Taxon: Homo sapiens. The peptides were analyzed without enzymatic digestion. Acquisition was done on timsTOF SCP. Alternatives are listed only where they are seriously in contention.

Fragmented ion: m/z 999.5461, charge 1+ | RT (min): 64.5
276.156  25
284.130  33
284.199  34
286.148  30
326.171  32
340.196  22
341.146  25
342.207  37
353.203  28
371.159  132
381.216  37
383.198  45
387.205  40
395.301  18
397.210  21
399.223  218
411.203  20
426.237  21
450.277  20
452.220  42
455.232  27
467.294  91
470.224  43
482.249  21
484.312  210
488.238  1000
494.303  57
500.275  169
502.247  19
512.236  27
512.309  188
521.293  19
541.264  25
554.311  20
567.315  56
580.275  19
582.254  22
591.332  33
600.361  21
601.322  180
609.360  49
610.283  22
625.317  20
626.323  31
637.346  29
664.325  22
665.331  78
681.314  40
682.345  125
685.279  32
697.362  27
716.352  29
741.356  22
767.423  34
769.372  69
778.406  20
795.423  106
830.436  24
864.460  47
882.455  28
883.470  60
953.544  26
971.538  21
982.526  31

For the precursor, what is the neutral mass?
Subtract 1.00728 from the m/z and multiply the result by 1: 998.539 Da.

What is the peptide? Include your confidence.
GLLDLPDASV
Certainty: 0.99
Runners-up: none in contention

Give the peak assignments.
276.156 [y(3)], 284.130 [int PDA], 284.199 [b(3)], 326.171 [int DLP], 342.207 [int LLD], 371.159 [int PDAS], 397.210 [int LPDA], 399.223 [b(4)], 470.224 [y(5)-H2O], 484.312 [a(5)], 488.238 [y(5)], 494.303 [b(5)-H2O], 512.309 [b(5)], 601.322 [y(6)], 609.360 [b(6)], 716.352 [y(7)], 767.423 [a(8)], 795.423 [b(8)], 864.460 [b(9)-H2O], 882.455 [b(9)], 982.526 [p-NH3]